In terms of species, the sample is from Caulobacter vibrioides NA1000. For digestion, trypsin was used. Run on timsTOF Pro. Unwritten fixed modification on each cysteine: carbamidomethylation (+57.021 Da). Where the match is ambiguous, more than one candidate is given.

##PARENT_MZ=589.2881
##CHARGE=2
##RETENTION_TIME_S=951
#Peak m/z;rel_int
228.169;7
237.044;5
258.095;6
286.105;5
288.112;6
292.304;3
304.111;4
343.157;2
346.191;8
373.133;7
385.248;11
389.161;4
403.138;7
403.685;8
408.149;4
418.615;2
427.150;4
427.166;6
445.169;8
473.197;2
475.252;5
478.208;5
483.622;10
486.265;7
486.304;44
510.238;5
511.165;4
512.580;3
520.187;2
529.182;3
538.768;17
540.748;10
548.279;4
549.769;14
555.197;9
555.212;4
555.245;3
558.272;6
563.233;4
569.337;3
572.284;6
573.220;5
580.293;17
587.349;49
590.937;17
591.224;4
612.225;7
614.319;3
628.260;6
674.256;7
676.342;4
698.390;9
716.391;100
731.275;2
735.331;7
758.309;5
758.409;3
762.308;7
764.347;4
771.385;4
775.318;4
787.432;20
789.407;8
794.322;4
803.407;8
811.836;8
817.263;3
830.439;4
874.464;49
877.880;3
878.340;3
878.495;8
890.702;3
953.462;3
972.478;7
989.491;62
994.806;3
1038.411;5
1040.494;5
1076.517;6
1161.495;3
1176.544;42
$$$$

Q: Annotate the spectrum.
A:
m/z 385.248: y3
m/z 486.304: y4
m/z 587.349: y5
m/z 716.391: y6
m/z 787.432: y7
m/z 874.464: y8
m/z 989.491: y9
m/z 1076.517: y10
m/z 538.768: y10^2
m/z 304.111: b3
m/z 591.224: b6
m/z 569.337: y5-H2O
m/z 698.390: y6-H2O
m/z 972.478: y9-NH3
m/z 286.105: b3-H2O
m/z 373.133: b4-H2O
m/z 573.220: b6-H2O
m/z 674.256: b7-H2O
m/z 775.318: b8-H2O
m/z 563.233: a6
m/z 580.293: parent-H2O^2

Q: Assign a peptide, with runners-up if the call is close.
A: TSDSAETTPLR
Confidence: secure

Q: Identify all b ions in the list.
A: b3 and b6.